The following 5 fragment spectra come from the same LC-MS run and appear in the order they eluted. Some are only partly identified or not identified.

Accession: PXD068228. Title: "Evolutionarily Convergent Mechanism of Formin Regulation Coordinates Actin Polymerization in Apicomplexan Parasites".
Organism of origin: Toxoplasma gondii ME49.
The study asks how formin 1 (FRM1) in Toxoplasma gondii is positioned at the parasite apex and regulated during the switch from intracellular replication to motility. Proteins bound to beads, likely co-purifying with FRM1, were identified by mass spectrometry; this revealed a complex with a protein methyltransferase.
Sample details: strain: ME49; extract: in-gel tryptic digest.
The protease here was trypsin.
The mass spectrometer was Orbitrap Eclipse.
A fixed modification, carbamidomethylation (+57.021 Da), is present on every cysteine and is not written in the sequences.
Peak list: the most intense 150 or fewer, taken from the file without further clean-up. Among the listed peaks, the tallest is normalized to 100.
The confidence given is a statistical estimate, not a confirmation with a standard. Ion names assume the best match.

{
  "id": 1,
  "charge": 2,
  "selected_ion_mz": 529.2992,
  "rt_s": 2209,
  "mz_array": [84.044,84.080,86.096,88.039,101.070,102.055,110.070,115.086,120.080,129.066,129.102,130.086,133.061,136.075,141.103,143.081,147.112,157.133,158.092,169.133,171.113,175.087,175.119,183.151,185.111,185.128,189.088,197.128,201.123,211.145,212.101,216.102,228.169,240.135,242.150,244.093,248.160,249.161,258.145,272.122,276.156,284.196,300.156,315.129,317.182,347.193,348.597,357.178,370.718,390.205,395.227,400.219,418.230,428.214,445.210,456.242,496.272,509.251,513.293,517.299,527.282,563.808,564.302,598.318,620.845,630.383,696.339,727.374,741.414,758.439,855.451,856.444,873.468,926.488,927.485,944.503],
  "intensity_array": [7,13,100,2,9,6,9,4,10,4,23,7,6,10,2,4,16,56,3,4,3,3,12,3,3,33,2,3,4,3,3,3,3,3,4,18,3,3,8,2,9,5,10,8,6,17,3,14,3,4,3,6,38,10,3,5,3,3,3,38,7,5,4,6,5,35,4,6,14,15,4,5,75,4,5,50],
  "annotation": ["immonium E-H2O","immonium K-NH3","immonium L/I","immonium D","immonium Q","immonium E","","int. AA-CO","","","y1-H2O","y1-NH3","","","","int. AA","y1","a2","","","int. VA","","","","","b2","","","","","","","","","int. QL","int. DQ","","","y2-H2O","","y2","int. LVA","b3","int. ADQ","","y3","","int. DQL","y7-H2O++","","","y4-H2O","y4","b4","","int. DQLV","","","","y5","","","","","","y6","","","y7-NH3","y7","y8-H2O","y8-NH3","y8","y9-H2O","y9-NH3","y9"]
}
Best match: LADQLVAAEK
Match confidence: secure
Chemical formula: C46H80N12O16 | Calculated monoisotopic mass: 1056.5815 Da | Matched intensity: 80%

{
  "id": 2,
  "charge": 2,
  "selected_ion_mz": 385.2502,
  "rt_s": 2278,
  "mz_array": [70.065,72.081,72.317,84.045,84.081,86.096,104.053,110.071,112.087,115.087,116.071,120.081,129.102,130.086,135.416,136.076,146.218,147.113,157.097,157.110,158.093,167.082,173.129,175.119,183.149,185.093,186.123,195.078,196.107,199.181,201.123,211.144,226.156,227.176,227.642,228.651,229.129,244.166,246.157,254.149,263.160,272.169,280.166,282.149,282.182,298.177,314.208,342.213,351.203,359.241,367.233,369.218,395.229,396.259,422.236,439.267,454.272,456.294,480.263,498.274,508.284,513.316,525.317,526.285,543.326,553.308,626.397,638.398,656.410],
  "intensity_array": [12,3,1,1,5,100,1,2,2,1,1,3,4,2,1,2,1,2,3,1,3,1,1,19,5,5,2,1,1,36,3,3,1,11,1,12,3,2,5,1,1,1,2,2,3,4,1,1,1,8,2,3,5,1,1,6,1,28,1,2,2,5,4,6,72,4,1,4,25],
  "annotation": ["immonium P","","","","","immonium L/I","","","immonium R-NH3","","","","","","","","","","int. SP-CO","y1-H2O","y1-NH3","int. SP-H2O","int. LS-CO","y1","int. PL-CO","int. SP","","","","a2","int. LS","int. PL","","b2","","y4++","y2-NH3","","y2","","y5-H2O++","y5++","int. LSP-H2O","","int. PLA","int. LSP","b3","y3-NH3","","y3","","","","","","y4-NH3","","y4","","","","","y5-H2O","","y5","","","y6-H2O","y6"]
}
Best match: ILSPLAR
Match confidence: favoured
Also possible: LLSPLAR, outside chance

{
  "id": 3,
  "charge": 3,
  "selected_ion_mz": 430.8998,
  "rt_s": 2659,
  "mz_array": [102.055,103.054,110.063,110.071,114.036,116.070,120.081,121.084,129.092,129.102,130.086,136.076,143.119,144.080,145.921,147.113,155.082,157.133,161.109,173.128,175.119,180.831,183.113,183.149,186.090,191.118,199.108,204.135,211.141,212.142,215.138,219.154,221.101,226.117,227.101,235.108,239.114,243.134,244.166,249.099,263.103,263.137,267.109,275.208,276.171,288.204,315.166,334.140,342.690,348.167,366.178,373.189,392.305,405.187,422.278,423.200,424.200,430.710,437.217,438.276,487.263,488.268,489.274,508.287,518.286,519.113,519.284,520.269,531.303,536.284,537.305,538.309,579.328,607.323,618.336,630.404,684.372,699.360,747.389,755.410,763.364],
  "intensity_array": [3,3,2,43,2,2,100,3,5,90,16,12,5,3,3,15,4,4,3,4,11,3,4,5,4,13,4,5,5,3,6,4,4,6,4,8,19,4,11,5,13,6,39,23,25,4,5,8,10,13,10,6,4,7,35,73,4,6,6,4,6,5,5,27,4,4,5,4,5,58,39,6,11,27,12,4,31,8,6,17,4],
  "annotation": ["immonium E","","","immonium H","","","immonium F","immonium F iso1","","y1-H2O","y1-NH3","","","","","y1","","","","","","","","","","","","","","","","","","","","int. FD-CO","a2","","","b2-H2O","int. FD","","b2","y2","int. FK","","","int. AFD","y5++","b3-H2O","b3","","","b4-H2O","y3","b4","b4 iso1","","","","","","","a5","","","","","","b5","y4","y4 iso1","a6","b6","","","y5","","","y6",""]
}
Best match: HEVGLAFDFKK
Match confidence: secure
Chemical formula: C61H91N15O16 | Calculated monoisotopic mass: 1289.6768 Da | Matched intensity: 75%

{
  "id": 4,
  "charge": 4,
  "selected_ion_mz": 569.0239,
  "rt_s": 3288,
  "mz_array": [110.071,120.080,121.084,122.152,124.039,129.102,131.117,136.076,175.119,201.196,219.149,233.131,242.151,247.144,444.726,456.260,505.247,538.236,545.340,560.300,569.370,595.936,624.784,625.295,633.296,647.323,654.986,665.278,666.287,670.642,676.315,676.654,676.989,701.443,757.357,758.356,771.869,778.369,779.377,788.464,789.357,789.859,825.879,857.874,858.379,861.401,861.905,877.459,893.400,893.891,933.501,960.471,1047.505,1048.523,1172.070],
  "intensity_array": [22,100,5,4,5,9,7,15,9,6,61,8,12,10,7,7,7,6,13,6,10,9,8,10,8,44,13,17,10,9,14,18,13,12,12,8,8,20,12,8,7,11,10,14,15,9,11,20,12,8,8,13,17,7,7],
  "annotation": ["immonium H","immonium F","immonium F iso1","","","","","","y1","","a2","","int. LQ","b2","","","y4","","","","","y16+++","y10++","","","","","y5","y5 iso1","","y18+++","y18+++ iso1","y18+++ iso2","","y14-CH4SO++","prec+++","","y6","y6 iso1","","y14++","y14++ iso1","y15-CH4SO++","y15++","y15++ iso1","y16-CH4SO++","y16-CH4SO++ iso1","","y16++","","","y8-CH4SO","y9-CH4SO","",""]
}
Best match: FVLQAHGGSQHSM(ox)VLCWSGR
Match confidence: probable
Chemical formula: C98H149N31O28S2 | Calculated monoisotopic mass: 2272.0630 Da | Matched intensity: 65%

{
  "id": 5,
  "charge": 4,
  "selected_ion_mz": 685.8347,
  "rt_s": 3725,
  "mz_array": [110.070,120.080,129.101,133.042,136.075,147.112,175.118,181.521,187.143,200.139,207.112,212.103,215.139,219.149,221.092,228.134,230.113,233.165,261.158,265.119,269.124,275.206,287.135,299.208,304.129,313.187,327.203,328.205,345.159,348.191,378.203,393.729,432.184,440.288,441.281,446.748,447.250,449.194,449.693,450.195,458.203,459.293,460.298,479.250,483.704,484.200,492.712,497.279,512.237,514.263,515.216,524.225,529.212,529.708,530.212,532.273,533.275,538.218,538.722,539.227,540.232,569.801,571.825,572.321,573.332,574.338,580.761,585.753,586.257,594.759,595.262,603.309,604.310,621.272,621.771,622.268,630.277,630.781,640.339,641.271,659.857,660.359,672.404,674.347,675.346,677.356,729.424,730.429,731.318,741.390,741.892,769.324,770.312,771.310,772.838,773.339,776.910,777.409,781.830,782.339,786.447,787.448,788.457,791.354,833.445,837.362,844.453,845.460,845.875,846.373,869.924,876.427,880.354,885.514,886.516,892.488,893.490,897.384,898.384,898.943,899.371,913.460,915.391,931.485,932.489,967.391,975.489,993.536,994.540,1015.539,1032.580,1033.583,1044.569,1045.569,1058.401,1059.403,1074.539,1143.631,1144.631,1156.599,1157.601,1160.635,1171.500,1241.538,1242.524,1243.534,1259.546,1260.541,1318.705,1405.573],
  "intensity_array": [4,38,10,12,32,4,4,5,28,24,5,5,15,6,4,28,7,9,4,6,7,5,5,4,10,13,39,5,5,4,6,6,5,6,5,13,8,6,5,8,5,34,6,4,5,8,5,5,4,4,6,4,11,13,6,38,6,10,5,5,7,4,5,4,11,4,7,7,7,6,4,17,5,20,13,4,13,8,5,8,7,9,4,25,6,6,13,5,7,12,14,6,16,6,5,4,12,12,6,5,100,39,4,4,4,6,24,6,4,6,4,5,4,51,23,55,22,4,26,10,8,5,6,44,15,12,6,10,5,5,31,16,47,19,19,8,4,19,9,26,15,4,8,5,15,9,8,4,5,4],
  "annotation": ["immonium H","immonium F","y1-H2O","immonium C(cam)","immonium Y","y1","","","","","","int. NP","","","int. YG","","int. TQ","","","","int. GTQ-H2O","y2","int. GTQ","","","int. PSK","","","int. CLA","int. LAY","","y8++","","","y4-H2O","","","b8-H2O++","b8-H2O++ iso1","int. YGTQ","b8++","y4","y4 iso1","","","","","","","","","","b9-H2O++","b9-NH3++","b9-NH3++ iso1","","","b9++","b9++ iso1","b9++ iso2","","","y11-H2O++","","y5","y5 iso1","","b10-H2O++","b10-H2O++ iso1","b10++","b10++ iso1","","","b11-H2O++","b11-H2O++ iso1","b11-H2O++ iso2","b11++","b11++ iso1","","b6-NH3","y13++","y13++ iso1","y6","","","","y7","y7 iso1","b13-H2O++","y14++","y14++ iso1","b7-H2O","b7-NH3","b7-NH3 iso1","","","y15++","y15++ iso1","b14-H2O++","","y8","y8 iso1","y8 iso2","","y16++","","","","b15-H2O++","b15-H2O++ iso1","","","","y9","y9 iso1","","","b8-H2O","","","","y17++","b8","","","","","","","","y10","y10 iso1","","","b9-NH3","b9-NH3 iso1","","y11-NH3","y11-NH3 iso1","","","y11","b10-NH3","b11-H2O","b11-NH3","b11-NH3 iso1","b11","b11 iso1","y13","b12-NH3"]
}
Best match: QGSFHTEQCLAYGTQFVGGVNPSKK
Match confidence: secure
Chemical formula: C120H182N34O38S | Calculated monoisotopic mass: 2739.3075 Da | Matched intensity: 54%
Probably mixed in: NLVLSGIAAPSSGGK (2+, m/z 685.89): 228.134: b2 | 327.203: b3 | 440.288: b4 | 532.273: y6 | 603.309: y7 | 674.347: y8 | 844.453: y10 | 931.485: y11 | 1044.569: y12